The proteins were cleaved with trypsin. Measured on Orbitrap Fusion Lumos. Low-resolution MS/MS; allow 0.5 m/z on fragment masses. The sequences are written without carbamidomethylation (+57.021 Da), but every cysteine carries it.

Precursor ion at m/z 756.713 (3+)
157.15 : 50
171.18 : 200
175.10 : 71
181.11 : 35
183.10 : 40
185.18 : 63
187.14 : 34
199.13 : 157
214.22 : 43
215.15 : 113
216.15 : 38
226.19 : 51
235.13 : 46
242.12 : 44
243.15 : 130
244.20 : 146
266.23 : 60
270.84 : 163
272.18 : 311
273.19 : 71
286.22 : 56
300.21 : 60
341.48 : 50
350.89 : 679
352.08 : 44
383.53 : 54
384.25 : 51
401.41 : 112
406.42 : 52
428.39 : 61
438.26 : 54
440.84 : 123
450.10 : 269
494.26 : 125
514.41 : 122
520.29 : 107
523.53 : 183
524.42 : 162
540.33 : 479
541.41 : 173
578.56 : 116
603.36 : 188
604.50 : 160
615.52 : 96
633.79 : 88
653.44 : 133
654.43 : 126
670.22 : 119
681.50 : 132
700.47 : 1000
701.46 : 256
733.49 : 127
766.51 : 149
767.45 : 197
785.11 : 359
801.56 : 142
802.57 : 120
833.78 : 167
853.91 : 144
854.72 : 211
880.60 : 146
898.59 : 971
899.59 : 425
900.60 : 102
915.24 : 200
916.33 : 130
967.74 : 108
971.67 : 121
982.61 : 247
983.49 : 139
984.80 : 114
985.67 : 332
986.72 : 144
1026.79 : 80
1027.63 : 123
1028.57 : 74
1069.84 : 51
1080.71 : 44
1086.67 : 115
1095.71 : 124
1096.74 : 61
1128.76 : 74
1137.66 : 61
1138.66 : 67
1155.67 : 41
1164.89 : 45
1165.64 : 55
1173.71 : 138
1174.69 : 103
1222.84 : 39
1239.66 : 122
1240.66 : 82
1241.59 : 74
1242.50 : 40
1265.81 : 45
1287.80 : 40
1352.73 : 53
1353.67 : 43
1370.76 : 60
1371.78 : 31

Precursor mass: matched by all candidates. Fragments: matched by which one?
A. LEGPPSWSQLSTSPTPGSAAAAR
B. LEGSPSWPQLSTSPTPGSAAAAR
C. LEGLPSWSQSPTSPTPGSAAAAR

Candidate A: LEGPPSWSQLSTSPTPGSAAAAR. The counts of b and y ions that match are 21 for A, 19 for B and 15 for C.

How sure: high, 99%
Ion assignments:
y(1): 175.10
y(7): 603.36
y(8): 700.47
y(8)^2: 350.89
y(9): 801.56
y(9)^2: 401.41
y(10): 898.59
y(10)^2: 450.10
y(12): 1086.67
y(13): 1173.71
b(2): 243.15
b(5): 494.26
b(7): 767.45
b(9): 982.61
b(10): 1095.71
b(13): 1370.76
b(15)^2: 785.11
b(16)^2: 833.78
y(1)-H2O: 157.15
y(10)-H2O: 880.60
y(13)-H2O: 1155.67
y(13)-H2O^2: 578.56
b(11)-NH3: 1165.64
b(12)-H2O: 1265.81
b(13)-H2O: 1352.73
b(20)-H2O^2: 967.74
a(2): 215.15
a(3): 272.18
y(8) 13C: 701.46
y(10) 13C: 899.59
b(9) 13C: 983.49
b(10) 13C: 1096.74
y(13) 13C: 1174.69
b(13)-H2O 13C: 1353.67
b(13) 13C: 1371.78